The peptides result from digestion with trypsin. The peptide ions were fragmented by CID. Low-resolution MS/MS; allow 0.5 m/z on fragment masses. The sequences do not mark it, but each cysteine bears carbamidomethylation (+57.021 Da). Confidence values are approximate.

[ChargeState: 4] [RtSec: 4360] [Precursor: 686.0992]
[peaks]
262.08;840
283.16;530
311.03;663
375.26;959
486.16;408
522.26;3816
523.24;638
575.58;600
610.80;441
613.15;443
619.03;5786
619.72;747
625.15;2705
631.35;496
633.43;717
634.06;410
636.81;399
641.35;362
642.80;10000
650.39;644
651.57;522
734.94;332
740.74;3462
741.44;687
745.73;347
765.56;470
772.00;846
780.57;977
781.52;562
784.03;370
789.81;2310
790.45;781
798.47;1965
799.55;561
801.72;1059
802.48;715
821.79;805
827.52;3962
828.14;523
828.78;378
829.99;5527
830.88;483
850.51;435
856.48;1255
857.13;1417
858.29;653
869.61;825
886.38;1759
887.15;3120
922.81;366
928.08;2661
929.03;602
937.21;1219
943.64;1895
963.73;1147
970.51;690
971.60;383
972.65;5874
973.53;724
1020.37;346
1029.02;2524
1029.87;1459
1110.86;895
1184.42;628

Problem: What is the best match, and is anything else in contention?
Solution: TTHAPPGDTLVHCGDVLTALYFLSR, probability 99%

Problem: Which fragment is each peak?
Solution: 262.08: y(2), 375.26: y(3), 522.26: y(4), 523.24: y(4) iso1, 625.15: b(18)^3+, 740.74: b(21)^3+, 780.57: b(15)^2+, 789.81: b(22)^3+, 798.47: y(6), 799.55: y(6) iso1, 801.72: y(22)^3+, 827.52: b(23)^3+, 829.99: b(16)^2+, 856.48: b(24)^3+, 869.61: y(7), 886.38: b(17)^2+, 928.08: b(18)-H2O^2+, 937.21: b(18)^2+, 963.73: b(19)-H2O^2+, 970.51: y(8), 971.60: y(8) iso1, 972.65: b(19)^2+, 1029.02: b(20)^2+, 1110.86: b(21)^2+

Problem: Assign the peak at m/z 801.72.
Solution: It is y(22)^3+ at m/z 801.72: the last 22 residues (APPGDTLVHCGDVLTALYFLSR), charge 3+.